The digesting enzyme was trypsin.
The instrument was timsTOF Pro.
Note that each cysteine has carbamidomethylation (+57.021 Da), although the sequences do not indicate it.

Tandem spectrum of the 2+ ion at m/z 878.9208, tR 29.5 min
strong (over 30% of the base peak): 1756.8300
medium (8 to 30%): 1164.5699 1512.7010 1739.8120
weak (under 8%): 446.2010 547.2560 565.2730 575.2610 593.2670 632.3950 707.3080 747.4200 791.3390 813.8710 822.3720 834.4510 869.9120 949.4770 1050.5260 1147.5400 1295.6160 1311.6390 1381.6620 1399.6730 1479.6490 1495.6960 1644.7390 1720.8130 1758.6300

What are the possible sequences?
* LMNSFNTDSDTASIIK | high, 99%

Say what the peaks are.
632.3950 (y6) | 747.4200 (y7) | 834.4510 (y8) | 949.4770 (y9) | 1050.5260 (y10) | 1164.5699 (y11) | 1311.6390 (y12) | 1512.7010 (y14) | 822.3720 (y15²⁺) | 446.2010 (b4) | 593.2670 (b5) | 707.3080 (b6) | 1147.5400 (y11-NH3) | 1381.6620 (y13-NH3) | 1495.6960 (y14-NH3) | 813.8710 (y15-NH3²⁺) | 575.2610 (b5-H2O) | 791.3390 (b7-NH3) | 1479.6490 (b14-H2O) | 565.2730 (a5) | 869.9120 (parent-H2O²⁺) | 1756.8300 (parent)

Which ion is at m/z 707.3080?
The ion b6 gives the peak at m/z 707.3080; it corresponds to the first 6 residues (LMNSFN), charge 1+.